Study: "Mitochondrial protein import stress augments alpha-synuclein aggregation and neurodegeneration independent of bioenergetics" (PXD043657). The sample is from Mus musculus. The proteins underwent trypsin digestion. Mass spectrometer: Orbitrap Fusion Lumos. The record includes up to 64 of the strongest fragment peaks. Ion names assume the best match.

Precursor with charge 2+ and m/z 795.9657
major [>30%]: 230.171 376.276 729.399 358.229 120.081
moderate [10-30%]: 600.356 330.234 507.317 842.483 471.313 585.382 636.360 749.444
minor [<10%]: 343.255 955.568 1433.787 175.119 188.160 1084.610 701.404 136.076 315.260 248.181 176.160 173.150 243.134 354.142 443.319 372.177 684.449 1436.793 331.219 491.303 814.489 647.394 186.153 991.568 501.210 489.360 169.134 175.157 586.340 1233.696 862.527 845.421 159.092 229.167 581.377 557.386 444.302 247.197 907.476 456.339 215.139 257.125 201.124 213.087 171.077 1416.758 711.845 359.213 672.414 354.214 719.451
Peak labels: 230.171 = tag ion, 376.276 = y(1), 729.399 = b(4), 358.229 = b(1), 600.356 = b(3), 330.234 = a(1), 507.317 = y(2), 842.483 = b(5), 471.313 = b(2), 636.360 = y(3), 749.444 = y(4), 955.568 = b(6), 1084.610 = b(7), 701.404 = a(4), 243.134 = LE internal, 443.319 = a(2), 372.177 = LEE internal, 814.489 = a(5), 991.568 = y(6), 1233.696 = y(8), 862.527 = y(5), 215.139 = LE-CO internal
Peptide candidates: {"[TMT6plex]-QLEEILEMK[TMT6plex]": "99%"}
Chemical formula: C65[13C]8H125N13[15N]2O21S | Measured neutral mass: 1589.917 Da